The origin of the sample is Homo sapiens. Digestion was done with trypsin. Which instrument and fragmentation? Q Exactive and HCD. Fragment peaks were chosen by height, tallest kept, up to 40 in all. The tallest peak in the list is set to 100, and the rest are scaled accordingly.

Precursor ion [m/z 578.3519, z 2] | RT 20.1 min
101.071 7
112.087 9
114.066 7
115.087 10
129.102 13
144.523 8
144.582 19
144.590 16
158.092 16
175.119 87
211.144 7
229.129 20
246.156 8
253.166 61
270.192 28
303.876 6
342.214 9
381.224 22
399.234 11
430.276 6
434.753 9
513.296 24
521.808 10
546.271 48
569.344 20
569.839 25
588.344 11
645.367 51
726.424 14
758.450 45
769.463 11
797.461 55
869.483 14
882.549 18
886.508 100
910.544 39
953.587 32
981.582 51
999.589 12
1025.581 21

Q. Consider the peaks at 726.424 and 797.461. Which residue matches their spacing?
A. The peaks are 71.037 apart, matching alanine (A) with residue mass 71.037.

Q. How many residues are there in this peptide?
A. 11 residues long.

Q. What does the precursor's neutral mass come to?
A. 1154.689 Da, where the mass equals 2 times (m/z − 1.00728).

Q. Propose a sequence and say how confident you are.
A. IRQLGSAALAR (99%)

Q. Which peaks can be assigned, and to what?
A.
ion	m/z
y1 +R	175.119
y2 +A	246.156
y4 +AL	430.276
y6 +SA	588.344
y7 +G	645.367
y8 +L	758.450
y9 +Q	886.508
y10++ +R	521.808
b2 +IR	270.192
b7	726.424
b8 +A	797.461
b8++	399.234
b9 +L	910.544
b10 +A	981.582
y1-NH3	158.092
y2-NH3	229.129
y3-NH3	342.214
y9-NH3	869.483
y9-H2O++	434.753
y10-NH3	1025.581
y10-NH3++	513.296
b2-NH3	253.166
b3-NH3	381.224
a8	769.463
a9	882.549
a10	953.587
p-H2O++	569.344
p-NH3++	569.839
Imm-Q	101.071
Imm-R-NH3	112.087